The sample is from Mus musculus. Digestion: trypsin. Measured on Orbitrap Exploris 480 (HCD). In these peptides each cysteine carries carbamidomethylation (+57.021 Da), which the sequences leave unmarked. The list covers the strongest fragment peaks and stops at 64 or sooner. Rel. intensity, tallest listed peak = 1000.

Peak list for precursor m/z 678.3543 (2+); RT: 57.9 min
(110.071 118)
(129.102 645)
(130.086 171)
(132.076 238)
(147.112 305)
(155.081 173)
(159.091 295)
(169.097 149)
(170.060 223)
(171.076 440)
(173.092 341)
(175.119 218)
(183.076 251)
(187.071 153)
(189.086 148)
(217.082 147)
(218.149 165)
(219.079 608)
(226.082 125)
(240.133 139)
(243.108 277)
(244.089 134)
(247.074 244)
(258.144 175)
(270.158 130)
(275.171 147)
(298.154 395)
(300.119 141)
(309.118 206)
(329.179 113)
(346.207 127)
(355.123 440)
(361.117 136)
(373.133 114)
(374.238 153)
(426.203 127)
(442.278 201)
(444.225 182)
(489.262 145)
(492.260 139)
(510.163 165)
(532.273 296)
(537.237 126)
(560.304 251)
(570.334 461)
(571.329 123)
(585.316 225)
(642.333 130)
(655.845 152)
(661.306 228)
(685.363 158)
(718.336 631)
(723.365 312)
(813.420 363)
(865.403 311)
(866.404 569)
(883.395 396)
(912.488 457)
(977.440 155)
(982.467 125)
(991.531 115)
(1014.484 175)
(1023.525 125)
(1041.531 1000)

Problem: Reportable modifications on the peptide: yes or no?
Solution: No.

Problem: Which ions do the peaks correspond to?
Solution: 175.119: y1 +R, 442.278: y4 +PGL, 570.334: y5 +Q, 685.363: y6 +D, 813.420: y7 +Q, 912.488: y8 +V, 1041.531: y9 +E, 585.316: y10^2 +K, 444.225: b3 +WKE, 1023.525: y9-H2O, 298.154: b2-NH3, 159.091: W immonium

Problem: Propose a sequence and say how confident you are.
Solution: WKEVQDQPGLR - confident
Likely co-fragmented peptide: DMNQFGEGEQAK, 2+, precursor 677.29. Ions: 147.112: y1, 218.149: y2, 247.074: b2, 346.207: y3, 361.117: b3, 532.273: y5, 718.336: y7, 865.403: y8